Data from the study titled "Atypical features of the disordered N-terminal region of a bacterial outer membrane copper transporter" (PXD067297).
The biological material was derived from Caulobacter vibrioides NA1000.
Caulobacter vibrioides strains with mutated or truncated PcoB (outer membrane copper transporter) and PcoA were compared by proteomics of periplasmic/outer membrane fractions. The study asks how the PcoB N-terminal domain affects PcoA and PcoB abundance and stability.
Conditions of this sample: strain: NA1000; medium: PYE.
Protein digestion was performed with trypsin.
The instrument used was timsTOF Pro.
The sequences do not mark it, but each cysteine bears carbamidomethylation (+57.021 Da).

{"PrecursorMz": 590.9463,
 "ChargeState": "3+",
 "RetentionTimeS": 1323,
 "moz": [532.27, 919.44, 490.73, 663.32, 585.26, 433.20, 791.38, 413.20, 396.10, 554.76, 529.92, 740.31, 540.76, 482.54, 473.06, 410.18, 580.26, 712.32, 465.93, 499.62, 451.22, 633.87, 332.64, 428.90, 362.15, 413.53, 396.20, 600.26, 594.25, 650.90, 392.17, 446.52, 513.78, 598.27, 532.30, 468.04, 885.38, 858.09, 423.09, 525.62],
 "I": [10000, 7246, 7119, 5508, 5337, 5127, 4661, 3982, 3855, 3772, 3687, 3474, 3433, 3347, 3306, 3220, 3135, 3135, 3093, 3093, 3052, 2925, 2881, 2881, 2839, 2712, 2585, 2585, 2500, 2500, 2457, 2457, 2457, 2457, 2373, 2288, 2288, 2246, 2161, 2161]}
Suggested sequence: ARDHSDGLQQMVEER, probability 90%
PTMs: none
Chemical formula: C70H115N25O27S
Precursor error: +3.1 ppm
Source protein: Photosensory histidine protein kinase LovK (lovK, A0A0H3C379)
Organism: Caulobacter vibrioides
Annotation:
  332.64 b6-H2O^2
  396.20 y6^2
  433.20 y3
  451.22 y7-H2O^2
  490.73 b9^2
  532.27 y4
  554.76 b10^2
  585.26 parent-NH3^3
  663.32 y5
  791.38 y6
  919.44 y7